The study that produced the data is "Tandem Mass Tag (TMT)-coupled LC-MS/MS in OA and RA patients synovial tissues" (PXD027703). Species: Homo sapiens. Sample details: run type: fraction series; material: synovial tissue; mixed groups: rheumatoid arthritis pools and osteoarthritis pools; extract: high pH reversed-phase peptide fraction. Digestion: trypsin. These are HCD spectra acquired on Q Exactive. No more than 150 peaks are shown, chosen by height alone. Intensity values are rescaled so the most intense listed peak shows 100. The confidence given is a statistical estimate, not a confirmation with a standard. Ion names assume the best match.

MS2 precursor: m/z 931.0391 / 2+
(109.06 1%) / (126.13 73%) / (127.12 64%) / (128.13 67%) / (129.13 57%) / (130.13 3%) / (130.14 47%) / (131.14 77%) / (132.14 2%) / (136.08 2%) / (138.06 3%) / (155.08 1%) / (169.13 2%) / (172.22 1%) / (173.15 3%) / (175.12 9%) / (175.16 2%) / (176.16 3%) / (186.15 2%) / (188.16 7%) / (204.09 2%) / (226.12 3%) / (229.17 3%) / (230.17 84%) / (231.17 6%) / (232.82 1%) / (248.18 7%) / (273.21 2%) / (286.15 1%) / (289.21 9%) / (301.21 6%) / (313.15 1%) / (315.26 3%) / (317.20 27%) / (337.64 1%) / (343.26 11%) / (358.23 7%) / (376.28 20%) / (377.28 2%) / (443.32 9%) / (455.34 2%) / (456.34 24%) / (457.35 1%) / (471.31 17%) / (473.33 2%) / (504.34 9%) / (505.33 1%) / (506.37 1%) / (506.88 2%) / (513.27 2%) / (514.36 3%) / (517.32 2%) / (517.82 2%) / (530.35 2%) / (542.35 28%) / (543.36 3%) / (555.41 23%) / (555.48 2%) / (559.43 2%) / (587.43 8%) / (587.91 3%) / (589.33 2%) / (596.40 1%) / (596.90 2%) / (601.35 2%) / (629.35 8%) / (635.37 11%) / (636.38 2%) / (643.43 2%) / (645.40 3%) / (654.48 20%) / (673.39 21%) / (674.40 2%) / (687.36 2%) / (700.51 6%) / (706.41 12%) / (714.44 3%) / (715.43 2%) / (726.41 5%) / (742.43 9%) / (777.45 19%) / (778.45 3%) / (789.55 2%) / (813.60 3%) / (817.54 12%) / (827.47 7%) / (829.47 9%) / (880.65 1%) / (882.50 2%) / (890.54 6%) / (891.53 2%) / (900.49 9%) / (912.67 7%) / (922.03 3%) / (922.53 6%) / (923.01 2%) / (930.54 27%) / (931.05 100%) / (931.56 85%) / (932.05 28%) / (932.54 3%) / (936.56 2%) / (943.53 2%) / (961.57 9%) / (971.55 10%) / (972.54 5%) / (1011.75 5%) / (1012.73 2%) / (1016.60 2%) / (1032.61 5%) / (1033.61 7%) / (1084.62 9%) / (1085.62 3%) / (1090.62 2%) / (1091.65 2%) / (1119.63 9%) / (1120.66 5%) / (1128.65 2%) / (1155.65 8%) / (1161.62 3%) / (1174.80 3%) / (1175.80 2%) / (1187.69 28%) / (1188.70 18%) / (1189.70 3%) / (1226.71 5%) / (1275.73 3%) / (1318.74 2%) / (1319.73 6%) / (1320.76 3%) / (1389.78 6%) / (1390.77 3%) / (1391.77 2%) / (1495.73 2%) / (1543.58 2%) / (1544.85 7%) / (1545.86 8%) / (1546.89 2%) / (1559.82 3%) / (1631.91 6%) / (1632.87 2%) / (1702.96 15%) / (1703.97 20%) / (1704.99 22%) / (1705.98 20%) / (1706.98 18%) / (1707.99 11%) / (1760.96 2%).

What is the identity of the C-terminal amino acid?
K (lysine).

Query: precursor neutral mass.
From (m/z − 1.00728) × 2 we get 1860.064 Da.

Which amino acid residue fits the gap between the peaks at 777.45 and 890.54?
The spacing of 113.09 matches leucine or isoleucine (L/I), whose residue mass is 113.08.

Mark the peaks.
376.28: y1 | 504.34: y2 | 635.37: y3 | 706.41: y4 | 777.45: y5 | 890.54: y6 | 961.57: y7 | 1032.61: y8 | 1119.63: y9 | 1319.73: y11 | 1544.85: y13 | 317.20: b1 | 629.35: b4 | 742.43: b5 | 829.47: b6 | 900.49: b7 | 971.55: b8 | 1084.62: b9 | 1155.65: b10 | 1226.71: b11 | 882.50: b7-H2O | 289.21: a1 | 601.35: a4 | 714.44: a5 | 922.03: p-H2O(2+) | 922.53: p-NH3(2+) | 313.15: PQS internal | 513.27: PQSLS internal | 230.17: intact tag | 126.13: reporter | 127.12: reporter | 128.13: reporter | 129.13: reporter | 130.13: reporter | 130.14: reporter | 131.14: reporter | 132.14: reporter iso1 | 231.17: intact tag iso1 | 377.28: y1 iso1 | 636.38: y3 iso1 | 778.45: y5 iso1 | 1085.62: b9 iso1 | 1545.86: y13 iso1

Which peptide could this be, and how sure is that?
[+229.1629]-SPQSLSAAIAAMQK[+229.1629] - 0.99

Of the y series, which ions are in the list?
y1, y2, y3, y4, y5, y6, y7, y8, y9, y11 and y13.

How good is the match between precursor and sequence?
Taking 931.0345 as the calculated m/z, the error equals +4.9 ppm.